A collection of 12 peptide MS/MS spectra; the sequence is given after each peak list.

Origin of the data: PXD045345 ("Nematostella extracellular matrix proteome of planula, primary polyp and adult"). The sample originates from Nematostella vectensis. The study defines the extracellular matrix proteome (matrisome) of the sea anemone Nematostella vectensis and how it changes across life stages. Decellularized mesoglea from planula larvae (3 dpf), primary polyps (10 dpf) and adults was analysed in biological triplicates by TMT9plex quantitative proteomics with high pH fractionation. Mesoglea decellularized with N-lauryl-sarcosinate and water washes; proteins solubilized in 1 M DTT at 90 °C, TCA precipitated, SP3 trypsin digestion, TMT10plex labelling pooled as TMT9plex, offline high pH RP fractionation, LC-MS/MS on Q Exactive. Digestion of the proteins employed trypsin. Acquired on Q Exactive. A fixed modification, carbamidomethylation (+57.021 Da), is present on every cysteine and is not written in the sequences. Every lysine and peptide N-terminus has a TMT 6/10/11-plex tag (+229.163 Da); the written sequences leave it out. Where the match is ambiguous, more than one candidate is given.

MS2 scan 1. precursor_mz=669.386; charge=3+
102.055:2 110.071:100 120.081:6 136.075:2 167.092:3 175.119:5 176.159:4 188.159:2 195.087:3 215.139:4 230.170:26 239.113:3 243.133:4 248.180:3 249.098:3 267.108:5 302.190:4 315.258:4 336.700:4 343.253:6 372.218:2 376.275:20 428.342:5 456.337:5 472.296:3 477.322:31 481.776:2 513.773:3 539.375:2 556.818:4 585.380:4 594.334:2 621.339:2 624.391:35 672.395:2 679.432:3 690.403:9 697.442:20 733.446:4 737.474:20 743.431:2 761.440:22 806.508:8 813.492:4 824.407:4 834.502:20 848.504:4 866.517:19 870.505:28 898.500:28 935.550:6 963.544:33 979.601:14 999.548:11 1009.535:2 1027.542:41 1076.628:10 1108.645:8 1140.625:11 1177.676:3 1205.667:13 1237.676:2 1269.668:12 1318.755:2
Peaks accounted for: 110.071 [immonium H], 1027.542 [b7+], 624.391 [y3+], 963.544 [b7-CH4SO+], 477.322 [y2+], 870.505 [a6+], 898.500 [b6+], 230.170 [tag ion], 761.440 [b5+], 697.442 [b5-CH4SO+], 376.275 [y1+], 834.502 [b6-CH4SO+], 737.474 [y4+], 866.517 [y5+], 979.601 [y6+], 1205.667 [b9-CH4SO+], 1269.668 [b9+], 999.548 [a7+], 1140.625 [b8+], 1076.628 [b8-CH4SO+], 690.403 [b4+], 1108.645 [y7+], 343.253 [b1+], 120.081 [immonium F], 456.337 [b2+], 428.342 [a2+], 267.108 [HE internal], 243.133 [EL internal], 733.446 [a5+], 215.139 [EL-CO internal], 848.504 [y5-H2O+], 315.258 [a1+], 239.113 [HE-CO internal], 249.098 [HE-H2O internal], 102.055 [immonium E], 672.395 [b4-H2O+], 743.431 [b5-H2O+], 1318.755 [b10-CH4SO+], 539.375 [b3-CH4SO+], 1009.535 [b7-H2O+]
Best hit: LIM[Oxidation]SAHELELFTK
ID confidence: 0.99
Theoretical neutral mass: 2005.1324 Da | Cleavages seen: 11 of 12 | Source protein: Tudor domain-containing protein (NEMVEDRAFT_v1g246510, A7SP53) | Location: 3037-3049 | Taxon: Nematostella vectensis | Measured neutral mass: 2005.136 Da

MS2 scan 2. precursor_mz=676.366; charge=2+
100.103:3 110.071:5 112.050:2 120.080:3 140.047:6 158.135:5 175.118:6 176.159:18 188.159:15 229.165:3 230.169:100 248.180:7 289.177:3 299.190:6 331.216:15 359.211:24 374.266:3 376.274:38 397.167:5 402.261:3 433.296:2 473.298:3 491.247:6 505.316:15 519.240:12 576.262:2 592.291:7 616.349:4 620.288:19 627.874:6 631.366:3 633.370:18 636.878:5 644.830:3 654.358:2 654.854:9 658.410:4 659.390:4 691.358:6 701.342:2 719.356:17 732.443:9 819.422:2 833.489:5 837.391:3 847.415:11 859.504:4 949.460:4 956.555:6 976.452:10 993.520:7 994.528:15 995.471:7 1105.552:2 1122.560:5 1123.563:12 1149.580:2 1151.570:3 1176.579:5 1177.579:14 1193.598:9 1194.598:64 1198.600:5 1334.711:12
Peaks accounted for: 230.169 [tag ion], 376.274 [y1+], 359.211 [b1+], 620.288 [b3+], 633.370 [y3+], 719.356 [b4+], 331.216 [a1+], 505.316 [y2+], 519.240 [b2+], 847.415 [b5+], 976.452 [b6+], 732.443 [y4+], 993.520 [y6+], 592.291 [a3+], 491.247 [a2+], 691.358 [a4+], 833.489 [y5+], 616.349 [y3-NH3+], 819.422 [a5+], 701.342 [b4-H2O+]
Best hit: ECTVQEK
ID confidence: 0.99
Theoretical neutral mass: 1350.7219 Da | Cleavages seen: 6 of 6 | Source protein: PHD finger-like domain-containing protein 5A (NEMVEDRAFT_v1g218593, A7SWK0) | Location: 74-80 | Taxon: Nematostella vectensis | Measured neutral mass: 1350.717 Da

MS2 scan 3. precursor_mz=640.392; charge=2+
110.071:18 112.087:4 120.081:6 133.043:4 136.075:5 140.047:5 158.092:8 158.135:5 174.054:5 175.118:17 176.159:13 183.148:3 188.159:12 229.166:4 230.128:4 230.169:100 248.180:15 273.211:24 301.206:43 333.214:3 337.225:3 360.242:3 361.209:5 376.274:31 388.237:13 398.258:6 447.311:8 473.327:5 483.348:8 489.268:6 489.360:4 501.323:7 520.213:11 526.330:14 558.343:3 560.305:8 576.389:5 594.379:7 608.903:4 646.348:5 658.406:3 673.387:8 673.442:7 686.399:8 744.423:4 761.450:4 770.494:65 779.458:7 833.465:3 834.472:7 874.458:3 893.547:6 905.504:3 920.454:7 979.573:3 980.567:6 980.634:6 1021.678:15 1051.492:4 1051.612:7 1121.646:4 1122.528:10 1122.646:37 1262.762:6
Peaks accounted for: 230.169 [tag ion], 301.206 [b1+], 376.274 [y1+], 273.211 [a1+], 388.237 [b2+], 686.399 [b5+], 447.311 [y2+], 594.379 [y3+], 779.458 [y5+], 501.323 [b3+], 120.081 [immonium F], 473.327 [a3+], 558.343 [b4+], 833.465 [b6+], 658.406 [a5+], 979.573 [y7+], 360.242 [a2+]
Best hit: ASLGQFAK
ID confidence: 0.99
Theoretical neutral mass: 1278.7702 Da | Cleavages seen: 7 of 7 | Source protein: Uncharacterized protein (NEMVEDRAFT_v1g243534, A7S8C3) | Location: 370-377 | Taxon: Nematostella vectensis | Measured neutral mass: 1278.769 Da

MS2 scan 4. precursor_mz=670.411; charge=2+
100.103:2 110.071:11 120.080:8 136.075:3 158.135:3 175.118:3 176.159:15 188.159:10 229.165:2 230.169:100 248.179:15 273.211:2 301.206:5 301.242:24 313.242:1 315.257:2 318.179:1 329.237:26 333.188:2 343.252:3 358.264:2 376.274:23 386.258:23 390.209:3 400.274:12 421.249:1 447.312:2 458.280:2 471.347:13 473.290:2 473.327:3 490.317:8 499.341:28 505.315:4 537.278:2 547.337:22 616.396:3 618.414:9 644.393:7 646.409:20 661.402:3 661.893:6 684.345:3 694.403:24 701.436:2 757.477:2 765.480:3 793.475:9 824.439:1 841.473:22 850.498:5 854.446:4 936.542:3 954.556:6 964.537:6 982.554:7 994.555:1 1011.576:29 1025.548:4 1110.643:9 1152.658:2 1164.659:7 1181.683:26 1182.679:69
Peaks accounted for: 230.169 [tag ion], 1011.576 [y7+], 499.341 [b3+], 329.237 [b1+], 301.242 [a1+], 694.403 [y4+], 376.274 [y1+], 386.258 [b2+], 841.473 [y5+], 547.337 [y3+], 646.409 [b4+], 471.347 [a3+], 793.475 [b5+], 618.414 [a4+], 490.317 [y2+], 120.080 [immonium F], 964.537 [b7+], 954.556 [y6+], 661.893 [parent-NH3++], 850.498 [b6+], 765.480 [a5+], 936.542 [a7+], 661.402 [parent-H2O++], 358.264 [a2+], 473.290 [y2-NH3+], 994.555 [y7-NH3+], 318.179 [GLF internal], 824.439 [y5-NH3+]
Best hit: VGLFFGNK
ID confidence: 0.99
Theoretical neutral mass: 1338.8066 Da | Cleavages seen: 7 of 7 | Source protein: AP-2 complex subunit alpha (NEMVEDRAFT_v1g236331, A7RH33) | Location: 741-748 | Taxon: Nematostella vectensis | Measured neutral mass: 1338.807 Da

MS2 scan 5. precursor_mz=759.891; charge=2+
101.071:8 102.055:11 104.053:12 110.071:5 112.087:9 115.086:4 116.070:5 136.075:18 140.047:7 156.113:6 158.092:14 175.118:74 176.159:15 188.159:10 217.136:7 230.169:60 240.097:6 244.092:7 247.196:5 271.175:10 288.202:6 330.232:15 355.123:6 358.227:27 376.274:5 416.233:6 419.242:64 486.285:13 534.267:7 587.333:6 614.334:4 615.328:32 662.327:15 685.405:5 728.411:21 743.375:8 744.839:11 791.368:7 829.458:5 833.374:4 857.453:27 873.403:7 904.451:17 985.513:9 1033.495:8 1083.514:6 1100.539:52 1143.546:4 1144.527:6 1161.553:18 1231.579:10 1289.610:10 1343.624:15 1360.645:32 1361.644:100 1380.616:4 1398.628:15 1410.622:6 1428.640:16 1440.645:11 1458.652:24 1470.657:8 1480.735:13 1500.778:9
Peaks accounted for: 175.118 [y1+], 419.242 [y3+], 230.169 [tag ion], 1100.539 [b7+], 615.328 [b3+], 358.227 [b1+], 857.453 [b5+], 728.411 [b4+], 1161.553 [y9+], 904.451 [y7+], 330.232 [a1+], 662.327 [y5+], 158.092 [y1-NH3+], 486.285 [b2+], 104.053 [immonium M], 102.055 [immonium E], 271.175 [y2-NH3+], 1231.579 [b8+], 985.513 [b6+], 112.087 [immonium R-NH3], 1033.495 [y8+], 101.071 [immonium Q], 534.267 [y4+], 791.368 [y6+], 244.092 [QD internal], 1083.514 [b7-NH3+], 288.202 [y2+], 1144.527 [y9-NH3+], 587.333 [a3+], 829.458 [a5+], 1143.546 [y9-H2O+]
Best hit: QQELEQDMLR
ID confidence: 0.99
Theoretical neutral mass: 1517.7711 Da | Cleavages seen: 9 of 9 | Source protein: Hepatocyte growth factor-regulated tyrosine kinase substrate helical domain-containing protein (NEMVEDRAFT_v1g202369, A7RUJ3) | Location: 224-233 | Taxon: Nematostella vectensis | Measured neutral mass: 1517.767 Da

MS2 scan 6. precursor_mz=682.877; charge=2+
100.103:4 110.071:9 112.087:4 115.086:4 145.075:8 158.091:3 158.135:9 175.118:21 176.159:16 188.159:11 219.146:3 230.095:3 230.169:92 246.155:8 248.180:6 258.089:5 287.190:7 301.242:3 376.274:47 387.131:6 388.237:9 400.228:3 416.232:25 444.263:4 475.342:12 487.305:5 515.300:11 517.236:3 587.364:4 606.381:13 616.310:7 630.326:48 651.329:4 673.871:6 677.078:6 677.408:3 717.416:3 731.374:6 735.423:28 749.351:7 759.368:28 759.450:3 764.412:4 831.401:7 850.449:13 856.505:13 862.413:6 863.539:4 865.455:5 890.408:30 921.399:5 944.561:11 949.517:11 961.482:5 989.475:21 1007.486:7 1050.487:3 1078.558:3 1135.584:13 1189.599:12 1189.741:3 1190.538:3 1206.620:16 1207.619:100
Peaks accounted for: 230.169 [tag ion], 630.326 [b4+], 376.274 [y1+], 890.408 [b6+], 759.368 [b5+], 735.423 [y4+], 416.232 [b2+], 989.475 [b7+], 606.381 [y3+], 850.449 [y5+], 475.342 [y2+], 515.300 [b3+], 949.517 [y6+], 388.237 [a2+], 287.190 [b1+], 731.374 [a5+], 862.413 [a6+], 673.871 [parent-H2O++], 487.305 [a3+], 961.482 [a7+], 1078.558 [y7+], 717.416 [y4-H2O+]
Best hit: GEVDEMVK
ID confidence: 0.99
Theoretical neutral mass: 1363.7423 Da | Cleavages seen: 7 of 7 | Source protein: Xaa-Pro dipeptidase (NEMVEDRAFT_v1g236342, A7RHF5) | Location: 349-356 | Taxon: Nematostella vectensis | Measured neutral mass: 1363.739 Da

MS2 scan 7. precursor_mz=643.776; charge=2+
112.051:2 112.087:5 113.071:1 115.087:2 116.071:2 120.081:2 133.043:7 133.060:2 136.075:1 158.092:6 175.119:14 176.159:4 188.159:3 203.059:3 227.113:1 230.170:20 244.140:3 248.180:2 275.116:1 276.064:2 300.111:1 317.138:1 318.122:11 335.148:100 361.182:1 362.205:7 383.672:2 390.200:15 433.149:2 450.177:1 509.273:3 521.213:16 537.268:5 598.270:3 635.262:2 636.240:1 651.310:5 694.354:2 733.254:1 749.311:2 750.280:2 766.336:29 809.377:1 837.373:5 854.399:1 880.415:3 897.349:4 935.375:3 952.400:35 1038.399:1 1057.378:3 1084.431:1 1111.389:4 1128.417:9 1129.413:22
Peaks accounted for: 335.148 [y2+], 952.400 [b6+], 766.336 [b4+], 230.170 [tag ion], 521.213 [y4+], 390.200 [b1+], 175.119 [y1+], 318.122 [y2-NH3+], 133.043 [immonium C(cam)], 362.205 [a1+], 158.092 [y1-NH3+], 537.268 [b2+], 837.373 [b5+], 651.310 [b3+], 112.087 [immonium R-NH3], 897.349 [y7+], 509.273 [a2+], 935.375 [b6-NH3+], 635.262 [parent-NH3++], 276.064 [DC internal], 750.280 [y6+], 433.149 [y3-NH3+], 120.081 [immonium F], 749.311 [b4-NH3+], 636.240 [y5+], 317.138 [y2-H2O+], 450.177 [y3+], 809.377 [a5+], 733.254 [y6-NH3+]
Best hit: CFNDADCR
ID confidence: 0.99
Theoretical neutral mass: 1285.5382 Da | Cleavages seen: 7 of 7 | Measured neutral mass: 1285.537 Da

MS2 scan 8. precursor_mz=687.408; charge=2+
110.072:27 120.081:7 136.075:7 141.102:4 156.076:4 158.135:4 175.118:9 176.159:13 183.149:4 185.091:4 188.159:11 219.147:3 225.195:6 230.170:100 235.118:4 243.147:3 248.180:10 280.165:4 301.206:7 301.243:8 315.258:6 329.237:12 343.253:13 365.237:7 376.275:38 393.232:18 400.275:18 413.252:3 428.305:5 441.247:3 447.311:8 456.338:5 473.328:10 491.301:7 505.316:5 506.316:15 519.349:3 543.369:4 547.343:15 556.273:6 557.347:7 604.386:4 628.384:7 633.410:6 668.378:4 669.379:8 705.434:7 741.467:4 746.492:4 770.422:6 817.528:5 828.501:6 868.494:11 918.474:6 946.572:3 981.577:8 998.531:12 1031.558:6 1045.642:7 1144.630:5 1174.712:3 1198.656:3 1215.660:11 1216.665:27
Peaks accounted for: 230.170 [tag ion], 376.275 [y1+], 393.232 [b1+], 506.316 [b2+], 998.531 [b6+], 868.494 [y5+], 669.379 [b3+], 981.577 [y6+], 705.434 [y4+], 136.075 [immonium Y], 491.301 [y2+], 365.237 [a1+], 770.422 [b4+], 604.386 [y3+]
Best hit: YLYTLDK
ID confidence: 0.99
Theoretical neutral mass: 1372.8008 Da | Cleavages seen: 6 of 6 | Source protein: Dynein heavy chain 5, axonemal (NEMVEDRAFT_v1g165696, A7S2L5) | Location: 322-328 | Taxon: Nematostella vectensis | Measured neutral mass: 1372.801 Da

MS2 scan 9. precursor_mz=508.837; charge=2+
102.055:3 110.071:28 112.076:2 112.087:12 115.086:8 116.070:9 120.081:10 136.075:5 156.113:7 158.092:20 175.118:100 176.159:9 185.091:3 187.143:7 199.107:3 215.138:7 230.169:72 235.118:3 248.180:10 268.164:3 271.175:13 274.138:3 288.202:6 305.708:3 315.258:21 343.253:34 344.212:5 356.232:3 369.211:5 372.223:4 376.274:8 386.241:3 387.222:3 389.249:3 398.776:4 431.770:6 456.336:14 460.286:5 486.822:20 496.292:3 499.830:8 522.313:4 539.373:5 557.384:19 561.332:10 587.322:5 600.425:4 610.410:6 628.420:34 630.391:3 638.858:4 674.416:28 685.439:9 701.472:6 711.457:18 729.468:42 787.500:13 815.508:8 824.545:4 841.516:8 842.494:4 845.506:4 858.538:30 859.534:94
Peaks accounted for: 175.118 [y1+], 230.169 [tag ion], 729.468 [b5+], 343.253 [b1+], 628.420 [b4+], 674.416 [y6+], 315.258 [a1+], 158.092 [y1-NH3+], 557.384 [b3+], 711.457 [b5-H2O+], 456.336 [b2+], 271.175 [y2-NH3+], 112.087 [immonium R-NH3], 561.332 [y5+], 499.830 [parent-H2O++], 187.143 [IT-CO internal], 215.138 [IT internal], 701.472 [a5+], 288.202 [y2+], 610.410 [b4-H2O+], 539.373 [b3-H2O+], 460.286 [y4+], 372.223 [y3-NH3+], 824.545 [b6-H2O+], 600.425 [a4+], 387.222 [ITAT internal], 389.249 [y3+], 274.138 [TAT internal]
Best hit: IITATLR
ID confidence: 0.99
Theoretical neutral mass: 1015.6593 Da | Cleavages seen: 6 of 6 | Source protein: V-type proton ATPase subunit H (NEMVEDRAFT_v1g164874, A7S0D1) | Location: 261-267 | Taxon: Nematostella vectensis | Measured neutral mass: 1015.659 Da

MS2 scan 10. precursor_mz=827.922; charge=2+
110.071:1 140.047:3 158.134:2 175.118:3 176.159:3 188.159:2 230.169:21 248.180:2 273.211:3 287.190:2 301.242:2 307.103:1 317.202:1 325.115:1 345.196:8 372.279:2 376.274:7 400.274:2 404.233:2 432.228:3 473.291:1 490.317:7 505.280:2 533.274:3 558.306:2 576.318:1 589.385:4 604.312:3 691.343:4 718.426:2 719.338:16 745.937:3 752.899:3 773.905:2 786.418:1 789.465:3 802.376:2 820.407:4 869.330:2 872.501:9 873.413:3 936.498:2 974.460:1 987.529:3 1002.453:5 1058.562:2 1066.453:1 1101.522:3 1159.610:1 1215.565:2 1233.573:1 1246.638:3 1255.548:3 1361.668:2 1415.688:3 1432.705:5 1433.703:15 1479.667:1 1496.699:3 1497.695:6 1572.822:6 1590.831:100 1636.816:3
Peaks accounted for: 230.169 [tag ion], 719.338 [b5+], 872.501 [y6-CH4SO+], 345.196 [b1+], 490.317 [y2+], 376.274 [y1+], 1002.453 [b8-CH4SO+], 589.385 [y3+], 691.343 [a5+], 789.465 [y5+], 1101.522 [b9-CH4SO+], 604.312 [b4+], 432.228 [b2+], 533.274 [b3+], 873.413 [b7-CH4SO+], 1246.638 [y10-CH4SO+], 987.529 [y7-CH4SO+], 802.376 [b6-CH4SO+], 718.426 [y4+], 1215.565 [b10-CH4SO+], 1058.562 [y8-CH4SO+], 505.280 [a3+], 936.498 [y6+], 404.233 [a2+], 1066.453 [b8+], 317.202 [a1+], 1159.610 [y9-CH4SO+], 576.318 [a4+], 473.291 [y2-NH3+]
Best hit: DSTADM[Oxidation]AEVNK
ID confidence: 0.99
Theoretical neutral mass: 1653.8285 Da | Cleavages seen: 10 of 10 | Source protein: Uncharacterized protein (NEMVEDRAFT_v1g207976, A7S7G8) | Location: 680-690 | Taxon: Nematostella vectensis | Measured neutral mass: 1653.829 Da

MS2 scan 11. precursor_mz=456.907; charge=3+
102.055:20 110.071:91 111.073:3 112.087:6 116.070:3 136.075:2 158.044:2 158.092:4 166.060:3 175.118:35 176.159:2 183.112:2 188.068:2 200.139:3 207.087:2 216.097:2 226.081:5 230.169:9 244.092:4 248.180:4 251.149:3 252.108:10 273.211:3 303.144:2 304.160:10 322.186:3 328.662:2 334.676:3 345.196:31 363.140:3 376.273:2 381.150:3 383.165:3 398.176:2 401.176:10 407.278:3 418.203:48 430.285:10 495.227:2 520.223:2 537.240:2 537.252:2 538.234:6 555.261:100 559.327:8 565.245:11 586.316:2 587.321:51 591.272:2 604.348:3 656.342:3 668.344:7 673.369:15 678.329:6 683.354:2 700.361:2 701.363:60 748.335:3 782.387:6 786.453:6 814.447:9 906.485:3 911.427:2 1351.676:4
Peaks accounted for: 555.261 [y4+], 110.071 [immonium H], 701.363 [b4+], 587.321 [b3+], 418.203 [y3+], 175.118 [y1+], 345.196 [b1+], 102.055 [immonium E], 673.369 [a4+], 401.176 [y3-NH3+], 252.108 [HN internal], 304.160 [y2+], 430.285 [a2+], 230.169 [tag ion], 814.447 [b5+], 559.327 [a3+], 668.344 [y5+], 538.234 [y4-NH3+], 786.453 [a5+], 112.087 [immonium R-NH3], 782.387 [y6+], 226.081 [EN-H2O internal], 244.092 [EN internal], 158.092 [y1-NH3+], 111.073 [immonium H M+1], 334.676 [y5++], 363.140 [HNE-H2O internal], 381.150 [HNE internal], 251.149 [IH internal], 216.097 [EN-CO internal], 911.427 [y7+], 683.354 [b4-H2O+], 537.252 [y4-H2O+]
Best hit: DLENIHNER
ID confidence: 0.99
Theoretical neutral mass: 1367.6996 Da | Cleavages seen: 8 of 8 | Source protein: Dynein regulatory complex subunit 3 (NEMVEDRAFT_v1g244599, A7SDZ3) | Location: 358-366 | Taxon: Nematostella vectensis | Measured neutral mass: 1367.699 Da

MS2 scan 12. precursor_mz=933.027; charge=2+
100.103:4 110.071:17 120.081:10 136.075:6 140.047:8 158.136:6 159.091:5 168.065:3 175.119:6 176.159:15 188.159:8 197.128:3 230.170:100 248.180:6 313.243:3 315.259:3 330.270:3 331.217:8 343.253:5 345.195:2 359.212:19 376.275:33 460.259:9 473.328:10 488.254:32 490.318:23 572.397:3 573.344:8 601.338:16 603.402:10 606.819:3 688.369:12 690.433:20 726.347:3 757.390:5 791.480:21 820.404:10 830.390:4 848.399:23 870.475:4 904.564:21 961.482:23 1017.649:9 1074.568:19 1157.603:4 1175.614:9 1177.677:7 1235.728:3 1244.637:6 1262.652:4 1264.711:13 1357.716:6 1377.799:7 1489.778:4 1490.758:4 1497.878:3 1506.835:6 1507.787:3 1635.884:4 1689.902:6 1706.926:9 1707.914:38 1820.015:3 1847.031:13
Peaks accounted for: 230.170 [tag ion], 376.275 [y1+], 488.254 [b2+], 848.399 [b5+], 961.482 [b6+], 490.318 [y2+], 791.480 [y5+], 904.564 [y6+], 690.433 [y4+], 1074.568 [b7+], 359.212 [b1+], 601.338 [b3+], 1264.711 [y9+], 688.369 [b4+], 603.402 [y3+], 820.404 [a5+], 1175.614 [b8+], 460.259 [a2+], 1017.649 [y7+], 331.217 [a1+], 573.344 [a3+], 1177.677 [y8+], 1377.799 [y10+], 1244.637 [b9-H2O+], 1506.835 [y11+], 1357.716 [b10-H2O+], 1489.778 [b11+], 1157.603 [b8-H2O+], 1262.652 [b9+], 830.390 [b5-H2O+]
Best hit: EELSCILTSLNK
ID confidence: 0.99
Theoretical neutral mass: 1864.0381 Da | Cleavages seen: 11 of 11 | Measured neutral mass: 1864.039 Da